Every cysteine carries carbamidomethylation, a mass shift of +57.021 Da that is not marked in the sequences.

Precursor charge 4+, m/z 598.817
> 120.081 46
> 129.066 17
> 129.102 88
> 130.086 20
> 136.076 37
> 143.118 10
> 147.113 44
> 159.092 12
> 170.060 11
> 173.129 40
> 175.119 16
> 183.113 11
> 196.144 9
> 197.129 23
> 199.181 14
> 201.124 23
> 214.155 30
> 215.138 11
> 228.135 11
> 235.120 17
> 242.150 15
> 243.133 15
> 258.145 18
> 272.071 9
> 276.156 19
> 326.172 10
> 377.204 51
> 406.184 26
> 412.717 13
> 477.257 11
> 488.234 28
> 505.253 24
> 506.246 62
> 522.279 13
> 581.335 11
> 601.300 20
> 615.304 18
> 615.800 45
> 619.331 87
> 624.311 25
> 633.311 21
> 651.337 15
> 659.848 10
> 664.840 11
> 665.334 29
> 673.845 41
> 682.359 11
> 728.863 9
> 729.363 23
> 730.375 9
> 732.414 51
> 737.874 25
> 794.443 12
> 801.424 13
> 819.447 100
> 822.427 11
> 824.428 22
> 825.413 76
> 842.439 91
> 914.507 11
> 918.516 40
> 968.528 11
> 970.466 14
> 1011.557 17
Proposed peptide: QLTLDRDPHGNVQVSLIETEK
Match confidence: near certain, 99%
Mods: none; Chemical formula: C102H170N30O36; Bond coverage: 12 of 20; Precursor neutral mass: 2391.239 Da; Order taken from the database: Q1-L2, T3-D7, P8-N11
Annotation: 129.102 -> y1-H2O; 130.086 -> y1-NH3; 147.113 -> y1; 173.129 -> int. SL-CO; 183.113 -> int. SL-H2O; 197.129 -> int. LT-H2O; 201.124 -> int. SL; 214.155 -> a2; 215.138 -> int. LT; 228.135 -> int. VQ; 235.120 -> int. PH; 242.150 -> b2; 243.133 -> int. IE; 258.145 -> y2-H2O; 276.156 -> y2; 326.172 -> b3-NH3; 377.204 -> y3; 406.184 -> int. PHGN; 412.717 -> b7-H2O++; 488.234 -> y4-H2O; 505.253 -> int. PHGNV; 506.246 -> y4; 615.304 -> b11-H2O++; 615.800 -> b11-NH3++; 619.331 -> y5; 624.311 -> b11++; 633.311 -> int. PHGNVQ; 664.840 -> b12-H2O++; 665.334 -> b12-NH3++; 673.845 -> b12++; 728.863 -> b13-H2O++; 729.363 -> b13-NH3++; 732.414 -> y6; 737.874 -> b13++; 819.447 -> y7; 824.428 -> b7-H2O; 825.413 -> b7-NH3; 842.439 -> b7; 918.516 -> y8

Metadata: Proteolysis: trypsin. Instrument and fragmentation method: Q Exactive HF, HCD.